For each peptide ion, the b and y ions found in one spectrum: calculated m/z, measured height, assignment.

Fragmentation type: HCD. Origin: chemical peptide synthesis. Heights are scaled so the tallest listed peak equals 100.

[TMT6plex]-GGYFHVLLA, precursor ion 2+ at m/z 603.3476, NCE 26
  203.139 2 "y2"
  316.223 2 "y3"
  396.206 56 "b5(2+)"
  431.745 4 "y7(2+)"
  445.740 88 "b6(2+)"
  502.282 100 "b7(2+)"
  558.824 42 "b8(2+)"
  654.345 6 "b4"
  791.404 5 "b5"
  890.472 3 "b6"

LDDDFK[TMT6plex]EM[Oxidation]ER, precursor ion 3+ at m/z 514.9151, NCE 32
  175.119 10 "y1"
  229.118 18 "b2"
  304.162 4 "y2"
  344.145 4 "b3"
  451.197 5 "y3"
  459.172 2 "b4"
  469.252 14 "y5(2+)"
  542.787 23 "y6(2+)"
  580.240 7 "y4"
  600.300 24 "y7(2+)"
  657.813 78 "y8(2+)"
  684.813 2 "b9(2+)"
  715.327 100 "y9(2+)"

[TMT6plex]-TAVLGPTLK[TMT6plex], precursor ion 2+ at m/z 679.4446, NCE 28
  331.218 26 "b1"
  344.234 1 "y4(2+)"
  376.276 33 "y1"
  402.255 40 "b2"
  429.287 2 "y6(2+)"
  489.360 10 "y2"
  501.323 82 "b3"
  590.407 2 "y3"
  614.407 84 "b4"
  671.429 51 "b5"
  687.460 54 "y4"
  744.482 100 "y5"
  857.566 55 "y6"
  869.529 5 "b7"
  956.634 17 "y7"
  982.613 8 "b8"
  1027.671 16 "y8"

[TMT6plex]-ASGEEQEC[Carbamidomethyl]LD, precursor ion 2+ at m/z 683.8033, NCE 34
  134.045 3 "y1"
  247.129 40 "y2"
  301.207 13 "b1"
  388.239 18 "b2"
  407.159 13 "y3"
  445.261 19 "b3"
  536.202 1 "y4"
  574.303 100 "b4"
  703.346 96 "b5"
  831.405 76 "b6"
  960.447 88 "b7"
  1120.478 33 "b8"

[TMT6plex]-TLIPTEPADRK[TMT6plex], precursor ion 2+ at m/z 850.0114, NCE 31
  331.218 17 "b1"
  376.276 17 "y1"
  408.250 2 "y5(2+)"
  444.302 41 "b2"
  532.377 24 "y2"
  557.386 78 "b3"
  571.822 9 "y8(2+)"
  628.364 2 "y9(2+)"
  662.377 3 "b10(2+)"
  684.906 3 "y10(2+)"
  815.494 21 "y5"
  884.529 14 "b6"
  944.536 2 "y6"
  1045.584 4 "y7"
  1142.637 100 "y8"
  1167.646 11 "b9"
  1255.721 14 "y9"
  1323.747 3 "b10"
  1368.805 9 "y10"

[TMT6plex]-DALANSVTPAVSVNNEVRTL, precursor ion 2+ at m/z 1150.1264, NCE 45
  233.150 3 "y2"
  345.197 100 "b1"
  389.251 10 "y3"
  416.234 95 "b2"
  488.319 19 "y4"
  529.318 59 "b3"
  600.355 34 "b4"
  617.362 3 "y5"
  714.398 28 "b5"
  731.405 2 "y6"
  801.430 23 "b6"
  845.448 3 "y7"
  900.499 8 "b7"
  944.516 2 "y8"
  1001.547 7 "b8"
  1031.548 4 "y9"
  1130.616 1 "y10"
  1298.706 9 "y12"
  1355.737 3 "b12"
  1399.754 2 "y13"
  1585.854 1 "y15"
  1770.934 1 "y17"